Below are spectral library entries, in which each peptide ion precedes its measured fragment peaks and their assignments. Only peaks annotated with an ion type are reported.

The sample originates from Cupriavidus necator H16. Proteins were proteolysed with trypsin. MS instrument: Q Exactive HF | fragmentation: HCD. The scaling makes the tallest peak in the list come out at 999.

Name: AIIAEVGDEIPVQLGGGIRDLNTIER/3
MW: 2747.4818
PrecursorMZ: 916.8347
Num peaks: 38
201.087 40 int AE
272.124 33 int VGD
298.212 179 b3
300.155 37 int AEV
302.098 12 int GDE
314.171 110 int IAE
341.254 25 a4
369.249 97 b4
401.166 19 int EVGD
413.238 33 int IAEV
427.254 15 int IIAE
470.297 50 a5
498.292 149 b5
569.366 18 a6
597.361 46 b6
650.851 23 y12^2
707.393 17 y13^2
745.421 54 y6
769.411 13 b8
771.424 18 y14^2
860.971 22 y16-17^2
861.468 27 y16-17^2 13C
869.484 521 y16^2
898.450 28 b9
926.025 175 y17^2
981.545 29 y18-18^2
990.547 186 y18^2
1039.555 12 y19-17^2
1048.060 181 y19^2
1067.567 34 y20-18^2
1076.571 999 y20^2
1117.597 26 y21-17^2
1126.106 451 y21^2
1181.624 49 y22-18^2
1190.628 211 y22^2
1226.145 261 y23^2
1282.687 53 y24^2
1720.932 15 y16-17
Assignment confidence: 99%

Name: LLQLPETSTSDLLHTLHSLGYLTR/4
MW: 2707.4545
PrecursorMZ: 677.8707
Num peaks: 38
199.108 406 int PE-28
199.181 999 a2
211.144 69 int LP
214.155 412 int LQ-28
227.103 464 int PE
227.175 575 b2
242.150 371 int LQ
310.140 64 int PET-18
328.150 212 int PET
355.234 811 b3
468.318 107 b4
473.759 76 y8^2
580.824 68 y10^2
609.336 225 y5
640.350 68 y11-18^2
649.355 201 y11^2
705.895 97 y12^2
722.418 112 y6
747.722 821 y20^3
762.437 109 y13^2
785.420 110 y21^3
785.751 176 y21^3 13C
809.452 291 y7
819.951 93 y14^2
863.468 249 y15^2
913.992 205 y16^2
946.511 297 y8
957.508 365 y17^2
999.025 111 y18-18^2
1008.032 813 y18^2
1059.595 158 y9
1063.549 97 y19-18^2
1072.553 329 y19^2
1112.072 65 y20-18^2
1121.079 534 y20^2
1160.643 212 y10
1297.701 180 y11
1410.786 49 y12
Assignment confidence: 99%

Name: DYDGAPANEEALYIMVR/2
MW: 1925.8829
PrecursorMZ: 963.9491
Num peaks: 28
136.076 120 imm. Y
141.102 51 int AP-28
169.097 74 int AP
175.119 103 y1
226.119 42 int GAP
244.093 87 int NE
251.103 170 a2
279.098 117 b2
283.140 87 int PAN
394.125 58 b3
405.228 124 y3
412.184 62 int PANE
451.146 102 b4
494.189 76 a5
518.312 84 y4
522.184 95 b5
541.225 48 int PANEE
612.262 38 int PANEEA
681.375 142 y5
694.850 44 y12-17^2
703.361 306 y12^2
794.460 97 y6
865.498 144 y7
994.541 145 y8
1123.582 84 y9
1237.626 154 y10
1308.665 95 y11
1405.715 999 y12
Assignment confidence: 99%

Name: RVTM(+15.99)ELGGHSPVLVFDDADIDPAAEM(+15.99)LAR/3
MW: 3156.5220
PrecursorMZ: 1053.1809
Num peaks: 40
310.212 113 int PVL
499.247 144 b9^2
542.764 454 b10^2
591.290 139 b11^2
640.824 753 b12^2
697.366 791 b13^2
746.900 578 b14^2
810.446 404 y8-64
820.436 165 b15^2
860.428 79 b8
874.445 999 y8
877.948 193 b16^2
925.473 163 y9-64
935.462 233 b17^2
970.980 144 b18^2
989.472 426 y9
997.490 263 b9
1020.516 132 b10-64
1028.494 346 b19^2
1031.847 88 p-64^3
1032.183 213 p-64^3 13C
1038.554 76 y10-64
1047.511 122 p-17^3
1084.520 424 b10
1102.556 223 y10
1134.041 85 b21-17^2
1142.550 228 b21^2
1153.583 103 y11-64
1217.581 257 y11
1224.620 74 y12-64
1288.620 198 y12
1339.647 78 y13-64
1403.649 215 y13
1454.672 111 y14-64
1518.674 286 y14
1601.744 194 y15-64
1665.743 457 y15
1700.809 96 y16-64
1764.809 204 y16
1877.894 103 y17
Assignment confidence: 99%

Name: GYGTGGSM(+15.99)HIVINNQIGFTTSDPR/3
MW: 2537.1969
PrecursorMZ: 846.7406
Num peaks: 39
175.119 67 y1
185.165 19 int IV-28
193.097 105 a2
213.160 16 int IV
221.092 45 b2
228.134 25 int IN
229.093 39 int NN
243.109 43 int NQ
255.145 31 y2-17
272.172 999 y2
278.114 10 b3
342.177 25 int INN
357.151 40 int NNQ
379.160 17 b4
470.237 28 int INNQ
529.741 18 b11-18^2
575.278 43 y5
676.326 114 y6
700.326 23 b14-18^2
700.822 27 b14-17^2
709.333 35 b14^2
764.355 19 b15-18^2
764.845 47 b15-17^2
773.359 65 b15^2
823.394 73 y7
864.326 16 b9
880.416 553 y8
949.421 14 a10
977.411 44 b10
993.501 182 y9
1012.487 22 b11-64
1076.483 105 b11
1121.552 34 y10
1189.569 75 b12
1235.598 19 y11
1303.610 40 b13
1349.647 27 y12
1417.650 32 b14
1545.714 20 b15
Assignment confidence: 99%